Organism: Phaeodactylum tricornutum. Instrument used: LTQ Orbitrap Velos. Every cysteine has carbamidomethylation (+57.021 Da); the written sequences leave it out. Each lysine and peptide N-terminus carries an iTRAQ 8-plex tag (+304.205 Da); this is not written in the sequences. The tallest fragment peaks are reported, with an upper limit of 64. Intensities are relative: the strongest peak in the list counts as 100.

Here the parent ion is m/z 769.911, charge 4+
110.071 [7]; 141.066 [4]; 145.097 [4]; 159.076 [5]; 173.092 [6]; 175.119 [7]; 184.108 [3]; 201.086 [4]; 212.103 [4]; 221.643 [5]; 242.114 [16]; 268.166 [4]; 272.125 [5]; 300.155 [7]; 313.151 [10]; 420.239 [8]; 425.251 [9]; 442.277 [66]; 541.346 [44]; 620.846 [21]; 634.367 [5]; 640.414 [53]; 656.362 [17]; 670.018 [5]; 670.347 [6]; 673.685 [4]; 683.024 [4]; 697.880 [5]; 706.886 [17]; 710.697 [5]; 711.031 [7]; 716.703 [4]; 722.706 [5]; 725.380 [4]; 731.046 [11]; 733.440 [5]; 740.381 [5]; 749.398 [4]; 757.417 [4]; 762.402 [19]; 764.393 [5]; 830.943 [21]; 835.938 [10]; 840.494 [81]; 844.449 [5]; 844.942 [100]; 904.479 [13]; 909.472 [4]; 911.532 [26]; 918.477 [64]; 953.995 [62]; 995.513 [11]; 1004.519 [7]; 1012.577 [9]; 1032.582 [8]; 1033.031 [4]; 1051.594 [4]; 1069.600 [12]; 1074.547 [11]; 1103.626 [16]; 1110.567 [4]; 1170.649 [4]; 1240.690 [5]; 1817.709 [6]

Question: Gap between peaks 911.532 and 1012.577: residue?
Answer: Taking the difference yields 101.045, in agreement with threonine (T), residue mass 101.048.

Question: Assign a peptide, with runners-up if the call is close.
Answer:
* DITVGELAHATEFFATGTAAEVVPVAR | near certain

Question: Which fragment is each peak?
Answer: b13^2+ (844.94), y8 (840.49), y4 (442.28), b14^2+ (918.48), b15^2+ (954.00), y6 (640.41), y5 (541.35), y9 (911.53), b9^2+ (620.85), b12-H2O^2+ (762.40), b11^2+ (706.89), b10^2+ (656.36), b8 (1103.63), y11 (1069.60), b18-H2O^2+ (1074.55), b13-H2O^2+ (835.94), y4-NH3 (425.25), y10 (1012.58), b1 (420.24), b7 (1032.58), y1 (175.12), H immonium (110.07), internal-GEL (300.16), b16^2+ (1004.52), internal-AT (173.09), b11-H2O^2+ (697.88), y4^2+ (221.64), internal-TG (159.08), b4 (733.44), b3 (634.37), internal-AAE (272.13), b9 (1240.69), y12 (1170.65), b17^2+ (1033.03), y11-H2O (1051.59), b14-H2O^2+ (909.47), internal-AE (201.09), internal-TG-H2O (141.07), internal-PVA (268.17), internal-AT-CO (145.10)

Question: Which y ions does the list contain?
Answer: y1, y4, y5, y6, y8, y9, y10, y11 and y12.